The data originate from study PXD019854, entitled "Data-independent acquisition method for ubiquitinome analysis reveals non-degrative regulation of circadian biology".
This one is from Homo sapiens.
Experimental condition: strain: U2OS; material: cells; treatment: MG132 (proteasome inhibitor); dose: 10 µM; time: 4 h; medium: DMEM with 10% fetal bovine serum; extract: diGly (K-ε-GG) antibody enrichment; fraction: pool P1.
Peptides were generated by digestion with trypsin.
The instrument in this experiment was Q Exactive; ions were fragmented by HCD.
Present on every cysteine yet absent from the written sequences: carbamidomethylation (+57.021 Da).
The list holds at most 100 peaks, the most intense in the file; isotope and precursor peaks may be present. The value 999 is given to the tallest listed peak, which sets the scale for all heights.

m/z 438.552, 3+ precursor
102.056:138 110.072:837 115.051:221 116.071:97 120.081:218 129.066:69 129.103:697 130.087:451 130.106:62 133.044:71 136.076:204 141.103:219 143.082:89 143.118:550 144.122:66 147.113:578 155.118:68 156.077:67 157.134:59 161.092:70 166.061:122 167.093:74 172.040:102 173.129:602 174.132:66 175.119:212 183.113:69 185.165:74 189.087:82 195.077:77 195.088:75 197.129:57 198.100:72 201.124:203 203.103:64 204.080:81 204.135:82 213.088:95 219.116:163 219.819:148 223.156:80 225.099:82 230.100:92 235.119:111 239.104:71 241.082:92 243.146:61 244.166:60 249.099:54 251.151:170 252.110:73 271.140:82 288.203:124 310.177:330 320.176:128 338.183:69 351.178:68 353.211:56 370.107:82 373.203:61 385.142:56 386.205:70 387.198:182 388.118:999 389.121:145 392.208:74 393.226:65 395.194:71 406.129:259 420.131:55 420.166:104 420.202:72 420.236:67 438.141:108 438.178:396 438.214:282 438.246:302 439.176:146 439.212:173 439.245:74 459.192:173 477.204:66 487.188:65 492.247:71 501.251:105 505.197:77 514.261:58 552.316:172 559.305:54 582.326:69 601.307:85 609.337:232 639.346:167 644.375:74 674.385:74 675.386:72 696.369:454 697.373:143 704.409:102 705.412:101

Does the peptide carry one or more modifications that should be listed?
Yes, the peptide is modified: oxidation on M3 and a diglycine remnant of ubiquitin on K8.

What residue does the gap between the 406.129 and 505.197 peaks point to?
They sit 99.068 apart, and that matches valine (V) (residue mass 99.068).

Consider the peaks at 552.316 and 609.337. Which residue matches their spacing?
The residue matching the gap of 57.021 is glycine (G), residue mass 57.021.

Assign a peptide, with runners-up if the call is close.
- EEM(ox)VLSGK(gg)YK (99%)

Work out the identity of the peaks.
m/z 102.056: a1
m/z 129.103: y1-H2O
m/z 130.087: y1-NH3
m/z 130.106: y1-H2O 13C
m/z 136.076: imm. Y
m/z 147.113: y1
m/z 241.082: b2-H2O
m/z 310.177: y2
m/z 387.198: int(SGK(gg))
m/z 388.118: b3-H2O
m/z 389.121: b3-H2O 13C
m/z 406.129: b3
m/z 477.204: a4
m/z 487.188: b4-H2O
m/z 505.197: b4
m/z 552.316: y3
m/z 609.337: y4
m/z 696.369: y5
m/z 697.373: y5 13C

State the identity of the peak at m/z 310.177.
Ion: y2. m/z: 310.177. Corresponds to the last 2 residues (YK), charge 1+.

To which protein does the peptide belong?
Actin-related protein 6 (ACTR6, Q9GZN1), residues 253 to 262.

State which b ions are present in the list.
b3 and b4.

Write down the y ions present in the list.
y1, y2, y3, y4 and y5.